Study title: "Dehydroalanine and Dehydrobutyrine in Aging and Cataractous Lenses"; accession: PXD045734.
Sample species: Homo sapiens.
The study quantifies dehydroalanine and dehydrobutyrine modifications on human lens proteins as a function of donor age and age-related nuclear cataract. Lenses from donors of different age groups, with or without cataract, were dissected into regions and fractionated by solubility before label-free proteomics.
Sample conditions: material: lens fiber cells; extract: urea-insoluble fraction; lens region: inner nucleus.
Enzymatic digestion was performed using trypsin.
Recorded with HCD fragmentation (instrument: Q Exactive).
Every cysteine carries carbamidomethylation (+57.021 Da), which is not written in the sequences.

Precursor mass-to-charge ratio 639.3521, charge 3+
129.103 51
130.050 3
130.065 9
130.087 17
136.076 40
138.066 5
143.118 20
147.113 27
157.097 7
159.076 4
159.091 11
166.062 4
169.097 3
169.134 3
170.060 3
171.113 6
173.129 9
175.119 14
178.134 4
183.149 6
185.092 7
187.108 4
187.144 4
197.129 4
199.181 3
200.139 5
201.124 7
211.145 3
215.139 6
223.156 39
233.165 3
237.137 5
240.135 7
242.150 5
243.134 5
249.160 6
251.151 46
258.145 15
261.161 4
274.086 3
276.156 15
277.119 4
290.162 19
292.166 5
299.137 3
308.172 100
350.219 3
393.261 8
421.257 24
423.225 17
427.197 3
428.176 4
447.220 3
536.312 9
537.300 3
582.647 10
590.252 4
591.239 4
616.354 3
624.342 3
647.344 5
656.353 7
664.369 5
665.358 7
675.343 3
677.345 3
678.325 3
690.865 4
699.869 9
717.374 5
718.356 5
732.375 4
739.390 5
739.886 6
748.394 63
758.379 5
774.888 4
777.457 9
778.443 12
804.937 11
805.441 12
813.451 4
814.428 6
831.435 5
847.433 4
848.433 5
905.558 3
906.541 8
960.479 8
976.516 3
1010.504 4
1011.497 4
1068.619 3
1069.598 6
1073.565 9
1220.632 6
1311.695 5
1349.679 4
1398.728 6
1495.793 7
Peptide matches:
1. AVHLPSGGQYKIQ[Deamidated]IFEK, 0.85
2. AVHLPSGGQ[Deamidated]YKIQIFEK, 0.10
These differ only in where the modification sits.
Theoretical neutral mass: 1915.0203 Da | Backbone bonds with an ion: 13 of 16 | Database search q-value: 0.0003 | Observed mass: 1915.034 Da | Order not shown by the fragments: A1-V2, G7-Q9
Fragment annotation, taking the likeliest candidate: y1 (147.113); y2 (276.156); y3 (423.225); y4 (536.312); y5 (665.358); y6 (778.443); y8 (1069.598); y11 (1311.695); y11++ (656.353); y12 (1398.728); y12++ (699.869); y13 (1495.793); y13++ (748.394); y14++ (804.937); y15+++ (582.647); b2 (171.113); b3 (308.172); b4 (421.257); b10 (1010.504); b13++ (690.865); y1-H2O (129.103); y1-NH3 (130.087); y2-H2O (258.145); y5-H2O (647.344); y13-H2O++ (739.390); y13-NH3++ (739.886); b3-H2O (290.162); a2 (143.118); a4 (393.261); internal-PS-CO (157.097); internal-LP-CO (183.149); internal-PS (185.092); internal-LP (211.145); internal-IQ[Deamidated]-CO (215.139); internal-HL-CO (223.156); internal-IF-CO (233.165); internal-VH (237.137); internal-IQ[Deamidated] (243.134); internal-HL (251.151); internal-IF (261.161); internal-FE (277.119); internal-YK (292.166); internal-PSGG (299.137); internal-VHL (350.219); internal-PSGGQ (427.197); imm. Y (136.076); y14++ isotope (805.441)